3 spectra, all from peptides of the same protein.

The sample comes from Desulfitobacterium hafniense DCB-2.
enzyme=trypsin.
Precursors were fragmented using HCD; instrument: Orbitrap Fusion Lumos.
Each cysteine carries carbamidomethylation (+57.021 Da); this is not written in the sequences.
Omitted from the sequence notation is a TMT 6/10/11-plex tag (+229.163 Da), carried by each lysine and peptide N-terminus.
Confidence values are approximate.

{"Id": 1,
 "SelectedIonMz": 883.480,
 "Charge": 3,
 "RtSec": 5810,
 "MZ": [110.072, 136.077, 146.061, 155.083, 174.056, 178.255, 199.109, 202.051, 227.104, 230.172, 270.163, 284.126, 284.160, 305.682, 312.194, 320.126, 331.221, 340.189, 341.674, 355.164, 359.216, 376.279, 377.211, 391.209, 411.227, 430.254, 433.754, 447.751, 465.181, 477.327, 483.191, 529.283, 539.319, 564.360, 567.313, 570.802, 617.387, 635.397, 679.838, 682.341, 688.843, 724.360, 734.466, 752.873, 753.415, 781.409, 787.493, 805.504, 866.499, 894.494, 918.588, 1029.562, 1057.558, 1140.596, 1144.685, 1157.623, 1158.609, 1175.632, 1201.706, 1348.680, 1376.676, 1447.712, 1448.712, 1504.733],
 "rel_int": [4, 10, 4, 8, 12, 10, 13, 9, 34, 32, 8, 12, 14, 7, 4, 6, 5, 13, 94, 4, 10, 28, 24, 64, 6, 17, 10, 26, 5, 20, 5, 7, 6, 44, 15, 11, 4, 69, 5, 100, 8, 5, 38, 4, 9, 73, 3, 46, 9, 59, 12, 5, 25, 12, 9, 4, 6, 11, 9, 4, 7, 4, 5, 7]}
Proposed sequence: EAHDVIYTW[Dioxidation]AGPEIAVASTK
Assignment confidence: probable, 90%
Runners-up: none found
Fragment ions: 110.072: imm H, 136.077: imm Y, 155.083: int(GP), 199.109: int(PE-CO), 227.104: int(PE), 230.172: whole tag, 284.126: int(GPE), 284.160: b3++, 320.126: int(TW[Dioxidation]), 331.221: a1+, 340.189: int(PEI), 341.674: b4++, 355.164: int(AGPE), 359.216: b1+, 376.279: y1+, 391.209: b5++, 411.227: int(PEIA), 430.254: b2+, 447.751: b6++, 465.181: int(YTW[Dioxidation]-H2O), 477.327: y2+, 483.191: int(YTW[Dioxidation]), 529.283: b7++, 539.319: a3+, 564.360: y3+, 567.313: b3+, 570.802: b8-H2O++, 617.387: y4-H2O+, 635.397: y4+, 679.838: b9-H2O++, 682.341: b4+, 688.843: b9++, 724.360: b10++, 734.466: y5+, 752.873: b11++, 753.415: a5+, 781.409: b5+, 787.493: y6-H2O+, 805.504: y6+, 866.499: a6+, 894.494: b6+, 918.588: y7+, 1029.562: a7+, 1057.558: b7+, 1140.596: b8-H2O+, 1144.685: y9+, 1158.609: b8+, 1201.706: y10+, 1348.680: a9+, 1376.676: b9+, 1447.712: b10+, 1448.712: b10+ isotope, 1504.733: b11+

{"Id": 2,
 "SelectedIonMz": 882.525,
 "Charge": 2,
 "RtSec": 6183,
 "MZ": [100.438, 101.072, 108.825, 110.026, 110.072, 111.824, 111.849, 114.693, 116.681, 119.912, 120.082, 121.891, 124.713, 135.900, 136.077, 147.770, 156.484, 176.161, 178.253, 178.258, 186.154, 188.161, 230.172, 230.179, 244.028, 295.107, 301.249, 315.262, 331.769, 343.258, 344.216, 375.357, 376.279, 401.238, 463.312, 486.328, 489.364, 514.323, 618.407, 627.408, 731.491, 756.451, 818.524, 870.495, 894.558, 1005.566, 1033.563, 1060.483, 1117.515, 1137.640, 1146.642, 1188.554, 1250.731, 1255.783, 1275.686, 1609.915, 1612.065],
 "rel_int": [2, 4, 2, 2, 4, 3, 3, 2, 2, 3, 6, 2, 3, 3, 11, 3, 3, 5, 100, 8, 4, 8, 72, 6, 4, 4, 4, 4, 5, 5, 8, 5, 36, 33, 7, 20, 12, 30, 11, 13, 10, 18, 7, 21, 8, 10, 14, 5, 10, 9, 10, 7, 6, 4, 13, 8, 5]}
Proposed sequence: NGIIENYIELK
Assignment confidence: confident, 99%
Runners-up: none found
Fragment ions: 136.077: imm Y, 230.172: whole tag, 344.216: b1+, 376.279: y1+, 401.238: b2+, 486.328: a3+, 489.364: y2+, 514.323: b3+, 618.407: y3+, 627.408: b4+, 731.491: y4+, 756.451: b5+, 870.495: b6+, 894.558: y5+, 1005.566: a7+, 1033.563: b7+, 1137.640: y7+, 1146.642: b8+, 1250.731: y8+, 1275.686: b9+

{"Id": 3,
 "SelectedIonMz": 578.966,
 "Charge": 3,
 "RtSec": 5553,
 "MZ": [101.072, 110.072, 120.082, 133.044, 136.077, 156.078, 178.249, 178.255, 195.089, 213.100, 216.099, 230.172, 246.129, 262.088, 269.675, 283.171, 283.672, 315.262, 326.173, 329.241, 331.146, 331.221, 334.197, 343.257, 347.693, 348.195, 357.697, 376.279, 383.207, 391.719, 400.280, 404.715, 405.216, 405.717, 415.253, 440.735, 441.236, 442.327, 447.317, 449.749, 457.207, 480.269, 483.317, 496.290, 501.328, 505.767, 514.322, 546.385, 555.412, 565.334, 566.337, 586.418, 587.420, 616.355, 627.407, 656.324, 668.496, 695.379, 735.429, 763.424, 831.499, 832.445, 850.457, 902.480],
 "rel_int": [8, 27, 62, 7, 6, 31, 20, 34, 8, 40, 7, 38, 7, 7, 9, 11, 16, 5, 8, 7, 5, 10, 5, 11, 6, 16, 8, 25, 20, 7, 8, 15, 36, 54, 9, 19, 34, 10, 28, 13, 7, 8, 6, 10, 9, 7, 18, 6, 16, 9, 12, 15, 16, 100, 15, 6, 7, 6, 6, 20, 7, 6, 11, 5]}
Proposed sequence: LGTDFSQTCIGIGH
Assignment confidence: confident, 99%
Runners-up: none found
Fragment ions: 101.072: imm Q, 110.072: imm H, 120.082: imm F, 133.044: imm C(cam), 156.078: y1+, 195.089: y2-H2O+, 213.100: y2+, 230.172: whole tag, 315.262: a1+, 331.146: int(CIG), 343.257: b1+, 383.207: y4+, 400.280: b2+, 483.317: b3-H2O+, 496.290: y5+, 501.328: b3+, 616.355: b4+, 656.324: y6+, 735.429: a5+, 763.424: b5+, 832.445: b6-H2O+, 850.457: b6+

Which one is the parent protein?
Glutamine--fructose-6-phosphate aminotransferase [isomerizing] (glmS, B8FX13).

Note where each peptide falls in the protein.
LGTDFSQTCIGIGH (58-71), NGIIENYIELK (100-110), EAHDVIYTWAGPEIAVASTK (382-401).

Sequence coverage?
Coverage = 45/607 residues = 7%.